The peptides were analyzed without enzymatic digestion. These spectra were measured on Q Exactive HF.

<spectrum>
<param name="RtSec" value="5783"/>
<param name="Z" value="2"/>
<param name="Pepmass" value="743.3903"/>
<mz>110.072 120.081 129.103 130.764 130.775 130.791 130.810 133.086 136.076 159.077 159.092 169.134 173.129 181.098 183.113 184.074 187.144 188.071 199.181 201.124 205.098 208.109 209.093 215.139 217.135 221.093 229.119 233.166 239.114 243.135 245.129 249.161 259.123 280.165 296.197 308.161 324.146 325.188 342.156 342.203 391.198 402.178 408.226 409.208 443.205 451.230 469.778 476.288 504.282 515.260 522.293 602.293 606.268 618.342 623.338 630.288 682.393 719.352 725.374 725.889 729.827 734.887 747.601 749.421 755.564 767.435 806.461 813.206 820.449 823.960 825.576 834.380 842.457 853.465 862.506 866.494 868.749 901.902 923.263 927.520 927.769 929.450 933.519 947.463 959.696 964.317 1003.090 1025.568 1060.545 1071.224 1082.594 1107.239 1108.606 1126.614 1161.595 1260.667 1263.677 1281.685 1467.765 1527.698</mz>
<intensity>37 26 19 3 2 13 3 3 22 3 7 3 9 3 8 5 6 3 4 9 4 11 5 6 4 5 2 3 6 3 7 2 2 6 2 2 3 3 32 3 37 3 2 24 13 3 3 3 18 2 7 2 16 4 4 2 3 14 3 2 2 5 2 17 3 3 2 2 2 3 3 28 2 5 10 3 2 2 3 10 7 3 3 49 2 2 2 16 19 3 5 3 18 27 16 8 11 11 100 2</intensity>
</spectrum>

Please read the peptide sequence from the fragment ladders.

Precursor (2+) at m/z 743.3903: neutral mass 1484.766 Da.

Start at 19.018 (water plus a proton) and follow the y series from the C-terminus:
y1 205.098: +186.080 = W
y2 342.156: +137.058 = H
y3 443.205: +101.049 = T
y4 606.268: +163.063 = Y
y5 719.352: +113.084 = L/I
y6 834.380: +115.028 = D
y7 947.463: +113.083 = L/I
y8 1060.545: +113.082 = L/I
y9 1161.595: +101.050 = T
y10 1260.667: +99.072 = V
Last y ion to MH+: 225.11 = a gap (could be P + Q, in either order)

From a start of one proton (1.007), the b ions read from the N-terminal end:
b? 325.188: +324.181 = a stretch that the mass alone does not identify
b? 767.435: +442.247 = a stretch that the mass alone does not identify
b? 1281.685: +514.250 = a stretch that the mass alone does not identify
Going from the last b ion to the whole peptide (MH+ minus water): 186.08 = W

Partial sequence: [225.11 Da]VTLLDLYTHW. Mass does not tell L from I, so L stands for either.

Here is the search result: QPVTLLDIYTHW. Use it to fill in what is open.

225.11: QP, 225.111 by calculation
The peptide's calculated mass is 1484.766 Da.

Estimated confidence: high, 99%
Fragment assignments:
* 110.072 = imm H
* 136.076 = imm Y
* 159.092 = imm W
* 173.129 = internal-VT-CO
* 183.113 = internal-VT-H2O
* 187.144 = internal-TL-CO
* 201.124 = internal-VT
* 205.098 = y1
* 208.109 = b2-H2O
* 209.093 = b2-NH3
* 215.139 = internal-TL
* 229.119 = internal-LD
* 239.114 = internal-TH
* 308.161 = b3-NH3
* 324.146 = y2-H2O
* 325.188 = b3
* 342.156 = y2
* 342.203 = internal-LLD
* 402.178 = internal-YTH
* 408.226 = b4-H2O
* 409.208 = b4-NH3
* 443.205 = y3
* 515.260 = internal-IYTH
* 522.293 = b5-NH3
* 606.268 = y4
* 719.352 = y5
* 749.421 = b7-H2O
* 767.435 = b7
* 834.380 = y6
* 862.506 = b8-H2O
* 929.450 = y7-H2O
* 947.463 = y7
* 1025.568 = b9-H2O
* 1060.545 = y8
* 1126.614 = b10-H2O
* 1161.595 = y9
* 1260.667 = y10
* 1263.677 = b11-H2O
* 1281.685 = b11